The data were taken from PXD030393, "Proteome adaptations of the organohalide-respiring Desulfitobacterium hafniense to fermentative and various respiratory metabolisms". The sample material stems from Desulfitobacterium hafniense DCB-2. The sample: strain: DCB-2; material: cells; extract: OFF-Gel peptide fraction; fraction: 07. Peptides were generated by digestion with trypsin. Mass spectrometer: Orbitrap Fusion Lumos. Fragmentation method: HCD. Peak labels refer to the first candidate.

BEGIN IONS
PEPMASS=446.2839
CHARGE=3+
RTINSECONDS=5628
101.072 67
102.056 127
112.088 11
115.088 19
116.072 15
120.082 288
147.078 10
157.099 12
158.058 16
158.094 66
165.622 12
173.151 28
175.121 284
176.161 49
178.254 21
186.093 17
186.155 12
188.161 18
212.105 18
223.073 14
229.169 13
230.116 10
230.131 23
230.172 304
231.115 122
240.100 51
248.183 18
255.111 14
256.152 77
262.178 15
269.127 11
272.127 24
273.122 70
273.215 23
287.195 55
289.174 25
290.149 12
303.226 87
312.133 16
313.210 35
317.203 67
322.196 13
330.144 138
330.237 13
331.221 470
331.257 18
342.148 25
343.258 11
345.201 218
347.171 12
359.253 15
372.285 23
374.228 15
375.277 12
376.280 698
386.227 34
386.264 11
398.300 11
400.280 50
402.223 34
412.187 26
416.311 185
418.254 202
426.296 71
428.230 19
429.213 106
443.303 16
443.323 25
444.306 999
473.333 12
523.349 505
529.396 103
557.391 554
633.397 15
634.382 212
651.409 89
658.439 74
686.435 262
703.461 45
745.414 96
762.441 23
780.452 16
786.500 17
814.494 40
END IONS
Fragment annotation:
376.280 → y1 +K[TMT6plex]
523.349 → y2 +F
262.178 → y2^2
651.409 → y3 +Q
780.452 → y4 +E
331.221 → b1 +[TMT6plex]-T
444.306 → b2 +L
557.391 → b3 +L
686.435 → b4 +E
814.494 → b5 +Q
359.253 → y1-17
633.397 → y3-18
634.382 → y3-17
762.441 → y4-18
426.296 → b2-18
303.226 → a1
416.311 → a2
529.396 → a3
658.439 → a4
786.500 → a5
101.072 → immonium Q
102.056 → immonium E
120.082 → immonium F
230.172 → whole tag
Rank 1: [TMT6plex]-TLLEQFK[TMT6plex], 0.99
Modified residues: a TMT 6/10/11-plex tag on the N-terminus and a TMT 6/10/11-plex tag on K7; Calculated mass: 1335.8168 Da; Cleavages seen: 6 of 6